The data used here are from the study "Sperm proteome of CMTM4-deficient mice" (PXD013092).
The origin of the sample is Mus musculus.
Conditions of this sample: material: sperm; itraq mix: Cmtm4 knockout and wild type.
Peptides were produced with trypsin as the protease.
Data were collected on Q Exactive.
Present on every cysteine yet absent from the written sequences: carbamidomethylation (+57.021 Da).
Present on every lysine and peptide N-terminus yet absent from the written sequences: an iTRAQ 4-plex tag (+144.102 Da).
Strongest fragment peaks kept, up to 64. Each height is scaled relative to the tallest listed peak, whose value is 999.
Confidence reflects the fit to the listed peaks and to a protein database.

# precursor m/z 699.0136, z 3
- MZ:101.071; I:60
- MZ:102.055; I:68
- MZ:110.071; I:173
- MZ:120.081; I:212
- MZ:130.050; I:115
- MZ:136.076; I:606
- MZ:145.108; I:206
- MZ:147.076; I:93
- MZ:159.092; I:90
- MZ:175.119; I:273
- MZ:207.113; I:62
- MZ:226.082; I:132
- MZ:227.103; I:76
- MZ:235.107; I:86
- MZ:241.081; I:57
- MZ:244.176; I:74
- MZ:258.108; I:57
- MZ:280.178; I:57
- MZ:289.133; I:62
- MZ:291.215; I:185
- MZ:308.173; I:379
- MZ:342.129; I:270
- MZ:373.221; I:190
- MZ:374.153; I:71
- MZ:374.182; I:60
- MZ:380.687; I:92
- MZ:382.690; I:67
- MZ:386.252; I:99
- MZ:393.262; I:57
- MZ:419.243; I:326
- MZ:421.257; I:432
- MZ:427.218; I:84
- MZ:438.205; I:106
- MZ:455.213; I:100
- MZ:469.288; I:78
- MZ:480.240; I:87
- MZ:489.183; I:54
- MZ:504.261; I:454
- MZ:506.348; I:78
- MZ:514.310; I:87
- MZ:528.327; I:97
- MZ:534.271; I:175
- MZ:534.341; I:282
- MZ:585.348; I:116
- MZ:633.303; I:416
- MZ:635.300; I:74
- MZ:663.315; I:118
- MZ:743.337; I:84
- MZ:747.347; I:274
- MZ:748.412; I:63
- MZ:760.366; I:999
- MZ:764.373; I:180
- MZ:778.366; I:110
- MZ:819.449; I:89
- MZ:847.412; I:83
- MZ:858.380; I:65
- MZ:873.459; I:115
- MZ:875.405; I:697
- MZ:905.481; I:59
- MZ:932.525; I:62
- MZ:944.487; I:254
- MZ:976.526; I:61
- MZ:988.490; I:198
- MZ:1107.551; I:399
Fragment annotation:
mz,ion
101.07,imm. Q
102.06,imm. E
136.08,imm. Y
145.11,tag ion
175.12,y1
207.11,internal YA-CO
227.10,internal PE
235.11,internal YA
244.18,b1
289.13,y2-NH3
342.13,internal PED
373.22,b2
380.69,y6^2+
419.24,y3
455.21,internal IPED
504.26,b3
534.27,y4
633.30,b4
663.32,y5
743.34,y6-NH3
747.35,b5
760.37,y6
847.41,a6
858.38,b6-NH3
875.41,b6
944.49,y8
988.49,b7
1107.55,y9
Hits: {"VEMENQIYAIPEDIMR": "99%"}
Modifications: only the fixed ones; Formula: C88[13C]3H147N22[15N]O29S2; Calculated mass: 2094.0247 Da; Mass error: -2.8 ppm; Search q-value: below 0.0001; Protein: Hexokinase-2 (Hk2, O08528); Protein's organism: Mus musculus; Measured neutral mass: 2094.019 Da; Order not fixed by the main ion series: A9-I10, I14-M15